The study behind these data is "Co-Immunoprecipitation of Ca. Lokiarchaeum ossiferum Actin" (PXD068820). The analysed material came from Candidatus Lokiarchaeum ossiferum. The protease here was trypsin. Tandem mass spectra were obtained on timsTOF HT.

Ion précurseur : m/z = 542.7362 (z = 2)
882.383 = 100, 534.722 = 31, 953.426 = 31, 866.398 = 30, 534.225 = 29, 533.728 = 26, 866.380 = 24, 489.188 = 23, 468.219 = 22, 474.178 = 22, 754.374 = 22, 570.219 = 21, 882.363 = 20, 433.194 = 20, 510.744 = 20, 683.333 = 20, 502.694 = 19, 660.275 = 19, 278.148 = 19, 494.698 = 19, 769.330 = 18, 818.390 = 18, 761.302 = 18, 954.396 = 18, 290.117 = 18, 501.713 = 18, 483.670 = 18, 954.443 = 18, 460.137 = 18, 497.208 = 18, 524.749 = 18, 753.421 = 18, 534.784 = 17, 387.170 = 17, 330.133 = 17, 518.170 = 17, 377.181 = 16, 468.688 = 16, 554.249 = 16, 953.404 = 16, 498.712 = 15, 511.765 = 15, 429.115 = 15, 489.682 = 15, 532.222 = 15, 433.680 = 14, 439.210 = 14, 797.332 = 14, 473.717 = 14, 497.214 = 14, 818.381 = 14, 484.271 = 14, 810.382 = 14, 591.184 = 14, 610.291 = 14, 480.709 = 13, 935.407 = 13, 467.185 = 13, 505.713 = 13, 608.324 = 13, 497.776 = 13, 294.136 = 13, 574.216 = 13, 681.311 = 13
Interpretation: MASNQM[Oxidation]QMK [0.55]; else MASNQMQM[Oxidation]K [0.40]
Localization is not certain.
Interpreted peaks under the best match: 681.311 -> y5 | 882.383 -> y7 | 953.426 -> y8 | 290.117 -> b3 | 532.222 -> b5 | 818.390 -> y7-CH4SO | 935.407 -> y8-H2O | 533.728 -> prec-H2O++ | 534.225 -> prec-NH3++ | 534.722 -> prec-NH3++ M+1